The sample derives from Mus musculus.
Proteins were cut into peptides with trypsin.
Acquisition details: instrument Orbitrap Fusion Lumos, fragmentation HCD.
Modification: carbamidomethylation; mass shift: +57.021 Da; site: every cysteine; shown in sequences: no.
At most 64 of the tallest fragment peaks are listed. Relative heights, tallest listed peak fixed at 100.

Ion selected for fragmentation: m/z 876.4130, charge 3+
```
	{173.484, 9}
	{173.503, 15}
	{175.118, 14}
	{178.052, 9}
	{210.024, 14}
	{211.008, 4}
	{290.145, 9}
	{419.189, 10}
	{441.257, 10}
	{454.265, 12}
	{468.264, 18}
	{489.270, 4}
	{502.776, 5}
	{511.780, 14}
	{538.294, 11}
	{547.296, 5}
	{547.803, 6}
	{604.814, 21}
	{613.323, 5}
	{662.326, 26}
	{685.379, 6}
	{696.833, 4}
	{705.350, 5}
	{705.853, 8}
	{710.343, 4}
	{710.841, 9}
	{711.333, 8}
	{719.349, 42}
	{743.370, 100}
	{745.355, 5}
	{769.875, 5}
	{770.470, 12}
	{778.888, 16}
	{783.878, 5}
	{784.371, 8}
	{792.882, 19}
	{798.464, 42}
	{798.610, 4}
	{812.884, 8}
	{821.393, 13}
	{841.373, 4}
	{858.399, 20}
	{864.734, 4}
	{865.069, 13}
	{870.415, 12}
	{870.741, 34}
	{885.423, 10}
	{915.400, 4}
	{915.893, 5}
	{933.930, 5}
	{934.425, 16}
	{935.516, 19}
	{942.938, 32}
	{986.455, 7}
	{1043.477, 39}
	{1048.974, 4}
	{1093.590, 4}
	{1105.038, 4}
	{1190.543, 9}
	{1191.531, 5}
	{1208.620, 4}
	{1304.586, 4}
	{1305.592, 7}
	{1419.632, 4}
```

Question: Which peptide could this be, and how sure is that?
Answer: GNLRPFIHSADDNFGQDPNIEDR
Match confidence: 99%

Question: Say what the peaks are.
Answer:
mz,ion
175.118,y1
290.145,y2
419.189,y3
441.257,b4
468.264,b8^2
502.776,b9-H2O^2
511.780,b9^2
538.294,b10-H2O^2
547.296,b10^2
604.814,b11^2
662.326,b12^2
685.379,b6
710.343,b13-H2O^2
710.841,b13-NH3^2
719.349,b13^2
743.370,y6
770.470,a7
783.878,b14-H2O^2
784.371,b14-NH3^2
792.882,b14^2
798.464,b7
812.884,b15-NH3^2
821.393,b15^2
841.373,y7-NH3
858.399,y7
870.415,parent-H2O^3
870.741,parent-NH3^3
885.423,b16^2
933.930,b17-H2O^2
934.425,b17-NH3^2
935.516,b8
942.938,b17^2
986.455,y8
1043.477,y9
1093.590,b10
1190.543,y10
1208.620,b11
1304.586,y11

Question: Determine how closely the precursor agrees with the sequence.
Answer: Calculated m/z 876.4126 implies an error of +0.4 ppm.